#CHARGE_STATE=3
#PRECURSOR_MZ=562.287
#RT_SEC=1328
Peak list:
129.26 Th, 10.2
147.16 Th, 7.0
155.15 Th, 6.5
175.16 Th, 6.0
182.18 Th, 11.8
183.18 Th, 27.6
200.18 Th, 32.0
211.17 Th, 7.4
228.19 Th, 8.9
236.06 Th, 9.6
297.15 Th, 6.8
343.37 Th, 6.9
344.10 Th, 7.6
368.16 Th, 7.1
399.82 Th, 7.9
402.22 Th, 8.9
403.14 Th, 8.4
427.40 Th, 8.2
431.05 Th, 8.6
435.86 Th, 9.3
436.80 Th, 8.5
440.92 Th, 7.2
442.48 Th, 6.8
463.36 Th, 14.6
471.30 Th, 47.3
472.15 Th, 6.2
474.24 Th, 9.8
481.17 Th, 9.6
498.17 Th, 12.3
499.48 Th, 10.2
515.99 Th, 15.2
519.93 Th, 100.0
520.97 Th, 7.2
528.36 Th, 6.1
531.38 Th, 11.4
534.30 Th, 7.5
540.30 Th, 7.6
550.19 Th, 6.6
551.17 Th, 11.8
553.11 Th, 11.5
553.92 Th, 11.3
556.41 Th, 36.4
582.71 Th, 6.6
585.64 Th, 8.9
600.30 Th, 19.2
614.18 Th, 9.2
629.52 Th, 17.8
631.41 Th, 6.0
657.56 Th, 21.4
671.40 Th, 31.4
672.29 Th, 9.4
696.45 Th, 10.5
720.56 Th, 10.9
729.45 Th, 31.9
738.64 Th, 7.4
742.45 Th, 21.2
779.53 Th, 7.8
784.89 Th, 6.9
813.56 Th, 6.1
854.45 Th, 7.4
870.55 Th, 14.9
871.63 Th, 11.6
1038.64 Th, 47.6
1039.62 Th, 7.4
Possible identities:
1. QVSGSGMPAGAAAEPAKR 99%
Matched intensity: 60%
Matched peaks: 175.16 [y1] | 471.30 [y4] | 600.30 [y5] | 671.40 [y6] | 742.45 [y7] | 813.56 [y8] | 870.55 [y9] | 435.86 [y9²⁺] | 1038.64 [y11] | 585.64 [y12²⁺] | 614.18 [y13²⁺] | 657.56 [y14²⁺] | 729.45 [y16²⁺] | 228.19 [b2] | 720.56 [y16-H2O²⁺] | 211.17 [b2-NH3] | 297.15 [b3-H2O] | 498.17 [b6-H2O] | 854.45 [b10-H2O] | 463.36 [b11-H2O²⁺] | 534.30 [b13-H2O²⁺] | 200.18 [a2] | 519.93 [y11²⁺ or y17³⁺] | 556.41 [precursor-H2O³⁺] | 672.29 [y6+i] | 1039.62 [y11+i]

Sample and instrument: Sample species: Methylorubrum extorquens PA1. Conditions of this sample: strain: PA1; material: bacterial cells; setting: in planta (Arabidopsis thaliana phyllosphere). Enzyme: trypsin. Fragmentation by HCD; spectra measured on Orbitrap Fusion. Fragment masses are of low resolution, good to about 0.5 m/z.